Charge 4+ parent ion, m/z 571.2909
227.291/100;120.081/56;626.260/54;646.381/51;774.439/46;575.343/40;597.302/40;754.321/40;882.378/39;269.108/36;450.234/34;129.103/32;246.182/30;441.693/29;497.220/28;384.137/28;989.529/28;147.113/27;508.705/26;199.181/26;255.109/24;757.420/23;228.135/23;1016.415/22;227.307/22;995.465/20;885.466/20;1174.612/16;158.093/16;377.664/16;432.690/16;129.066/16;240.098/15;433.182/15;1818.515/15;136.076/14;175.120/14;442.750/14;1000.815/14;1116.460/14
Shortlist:
  MHDLEQQIINASQQAESLVK, probability 99%
Elemental formula: C96H160N28O34S | Calculated monoisotopic mass: 2281.1372 Da | Share of listed intensity explained: 57% | Backbone bonds with an ion: 14 of 19 | Species: Arabidopsis thaliana | Order not shown by the fragments: M1-H2, N10-A11, S12-Q13, E16-L18
Ions assigned:
129.103,y1-18
147.113,y1
228.135,internal IN
246.182,y2
269.108,b2
377.664,b6^2
384.137,b3
432.690,b7-18^2
433.182,b7-17^2
441.693,b7^2
442.750,y8-18^2
497.220,b4
575.343,y5
626.260,b5
646.381,y6
754.321,b6
774.439,y7
882.378,b7
885.466,y8-17
989.529,y9
995.465,b8
1174.612,y11

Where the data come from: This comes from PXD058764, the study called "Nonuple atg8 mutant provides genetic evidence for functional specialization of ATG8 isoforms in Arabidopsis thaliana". The sample comes from Arabidopsis thaliana. Conditions of this sample: strain: Col-0; material: seedlings, 7-day-old; extract: streptavidin pull-down of biotinylated proteins, on-bead trypsin digest. The digestion used trypsin. The instrument in this experiment was Orbitrap Exploris 480; ions were fragmented by HCD.